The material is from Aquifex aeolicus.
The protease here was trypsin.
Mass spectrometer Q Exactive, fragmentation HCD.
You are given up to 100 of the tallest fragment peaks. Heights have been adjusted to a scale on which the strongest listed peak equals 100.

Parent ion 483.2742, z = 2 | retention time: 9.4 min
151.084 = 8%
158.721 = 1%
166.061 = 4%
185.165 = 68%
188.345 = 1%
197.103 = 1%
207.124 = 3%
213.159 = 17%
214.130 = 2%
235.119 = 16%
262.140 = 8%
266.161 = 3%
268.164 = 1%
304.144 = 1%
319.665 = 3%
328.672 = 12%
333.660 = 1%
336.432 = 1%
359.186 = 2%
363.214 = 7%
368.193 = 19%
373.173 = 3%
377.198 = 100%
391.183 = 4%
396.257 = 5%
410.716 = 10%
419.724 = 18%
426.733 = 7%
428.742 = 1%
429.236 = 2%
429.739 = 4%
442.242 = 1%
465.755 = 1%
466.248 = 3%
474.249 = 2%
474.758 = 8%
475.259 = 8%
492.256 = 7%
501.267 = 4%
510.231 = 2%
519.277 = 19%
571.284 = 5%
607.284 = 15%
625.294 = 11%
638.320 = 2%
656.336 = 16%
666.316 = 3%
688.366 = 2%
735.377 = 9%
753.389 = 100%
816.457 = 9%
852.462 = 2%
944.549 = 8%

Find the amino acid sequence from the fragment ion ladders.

The precursor at m/z 483.2742 with charge 2+ has a neutral mass of 964.534 Da.

y series, read from the C-terminus, beginning at water plus a proton (19.018):
y2 262.140: +243.122 = a gap (could be D + K, or R + S, in either order)
y3 391.183: +129.043 = E
y4 519.277: +128.094 = K
y5 656.336: +137.059 = H
y6 753.389: +97.053 = P
y7 852.462: +99.073 = V
Subtract the last y ion from the whole peptide (MH+): 113.08 = L/I

What the steps support is LVPHKE[gap 243.122]; they leave the rest open. Leu and Ile weigh the same, so both are written L.

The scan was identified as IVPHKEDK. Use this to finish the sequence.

243.122: DK, 243.122 by calculation
Peptide mass: 964.534 Da (calculated).

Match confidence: 99%
Identified fragments:
ion	m/z
a2	185.165
int PH-CO	207.124
b2	213.159
int PH	235.119
y2	262.140
int HK	266.161
y5-H2O^2+	319.665
y5^2+	328.672
int PHK	363.214
y6-H2O^2+	368.193
y3-H2O	373.173
y6^2+	377.198
y3	391.183
y7^2+	426.733
prec-NH3^2+	474.758
prec-NH3^2+ M+1	475.259
int PHKE	492.256
y4-H2O	501.267
int HKED	510.231
y4	519.277
int PHKED	607.284
y5-H2O	638.320
y5	656.336
y6-H2O	735.377
y6	753.389
y7	852.462